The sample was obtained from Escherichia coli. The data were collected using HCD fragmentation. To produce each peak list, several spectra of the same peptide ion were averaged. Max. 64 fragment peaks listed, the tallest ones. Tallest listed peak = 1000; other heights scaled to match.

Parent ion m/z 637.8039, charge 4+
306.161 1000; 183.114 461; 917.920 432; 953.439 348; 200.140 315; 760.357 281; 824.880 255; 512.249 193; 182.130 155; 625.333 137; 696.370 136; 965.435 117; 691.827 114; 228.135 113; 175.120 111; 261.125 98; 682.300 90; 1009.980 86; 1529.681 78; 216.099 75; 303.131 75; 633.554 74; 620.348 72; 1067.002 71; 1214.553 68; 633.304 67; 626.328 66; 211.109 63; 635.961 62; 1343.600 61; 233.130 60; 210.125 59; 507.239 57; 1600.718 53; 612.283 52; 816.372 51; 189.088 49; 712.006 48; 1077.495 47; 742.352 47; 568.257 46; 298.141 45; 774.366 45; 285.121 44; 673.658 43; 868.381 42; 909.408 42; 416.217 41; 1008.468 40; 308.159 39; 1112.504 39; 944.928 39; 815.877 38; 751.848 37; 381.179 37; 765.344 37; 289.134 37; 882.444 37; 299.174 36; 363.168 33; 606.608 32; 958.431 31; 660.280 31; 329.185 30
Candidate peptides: {"QVSTNLAWEHNRFPWNFDMR": "99%"}
Elemental formula: C115H162N34O31S
Calculated monoisotopic mass: 2547.1866 Da
Share of listed intensity explained: 78%
Bond coverage: 15 of 19
Protein: Agmatinase (speB, P60651)
Species: Escherichia coli
Annotated peaks: y1 = 175.120 | y2 = 306.161 | y4 = 568.257 | y5 = 682.300 | y6 = 868.381 | y7 = 965.435 | y8 = 1112.504 | y10^2+ = 691.827 | y11^2+ = 760.357 | y11^3+ = 507.239 | y12^2+ = 824.880 | y13^2+ = 917.920 | y13^3+ = 612.283 | y14^2+ = 953.439 | y14^3+ = 635.961 | y15^2+ = 1009.980 | y15^3+ = 673.658 | y16^2+ = 1067.002 | y18^3+ = 774.366 | b2 = 228.135 | b4 = 416.217 | y2-NH3 = 289.134 | y11-NH3^2+ = 751.848 | y12-H2O^2+ = 815.877 | y12-NH3^2+ = 816.372 | y13-NH3^2+ = 909.408 | y14-NH3^2+ = 944.928 | b2-H2O = 210.125 | b2-NH3 = 211.109 | b3-NH3 = 298.141 | b5-H2O = 512.249 | b6-H2O = 625.333 | b7-H2O = 696.370 | b8-H2O = 882.444 | a2 = 200.140 | precursor-H2O^4+ = 633.304 | precursor-NH3^4+ = 633.554 | ST internal = 189.088 | TN internal = 216.099 | STN-H2O internal = 285.121 | NLA internal = 299.174 | STN internal = 303.131 | TNL internal = 329.185 | PWNFD internal = 660.280 | b6-H2O isotope = 626.328